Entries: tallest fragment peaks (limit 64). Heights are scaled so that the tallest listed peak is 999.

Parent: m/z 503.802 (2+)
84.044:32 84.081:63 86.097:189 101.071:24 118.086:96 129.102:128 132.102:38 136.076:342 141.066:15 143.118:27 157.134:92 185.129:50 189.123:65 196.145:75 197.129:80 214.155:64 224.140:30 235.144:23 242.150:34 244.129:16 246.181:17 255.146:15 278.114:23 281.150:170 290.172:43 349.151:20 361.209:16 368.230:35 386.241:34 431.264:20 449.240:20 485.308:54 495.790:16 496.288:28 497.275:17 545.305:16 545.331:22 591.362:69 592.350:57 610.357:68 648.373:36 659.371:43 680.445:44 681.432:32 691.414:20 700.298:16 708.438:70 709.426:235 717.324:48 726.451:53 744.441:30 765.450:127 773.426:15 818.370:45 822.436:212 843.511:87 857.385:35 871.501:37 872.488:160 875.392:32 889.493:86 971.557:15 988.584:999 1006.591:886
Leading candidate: QLGSKLVYV
Conf.: very high
Elemental formula: C47H79N11O13; Explained intensity: 48%; Backbone bonds with an ion: 3 of 8; From protein: Mitotic checkpoint serine/threonine-protein kinase BUB1 (BUB1, O43683); Position in protein: 781-789
Interpreted peaks:
  84.044 imm Q-NH3
  84.081 imm K-NH3
  86.097 imm L/I
  101.071 a1
  118.086 y1
  136.076 imm Y
  214.155 a2
  224.140 b2-H2O
  242.150 b2
  281.150 y2
  386.241 int LGSK
  496.288 b5-H2O
  497.275 b5-NH3
  610.357 b6-NH3
  709.426 b7-NH3
  726.451 b7
  765.450 y7
  871.501 b8-H2O
  872.488 b8-NH3
  1006.591 precursor

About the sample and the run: This one is from Homo sapiens. Conditions of this sample: run type: fraction series; strain: SK-N-MC expressing HLA-A*02:01; material: cells; health: Ewing sarcoma; treatment: untreated; extract: HLA class I peptides (bb7.2 immunoprecipitation); fraction: 1. Enzyme field: none; sample not digested. Data were collected on Orbitrap Fusion.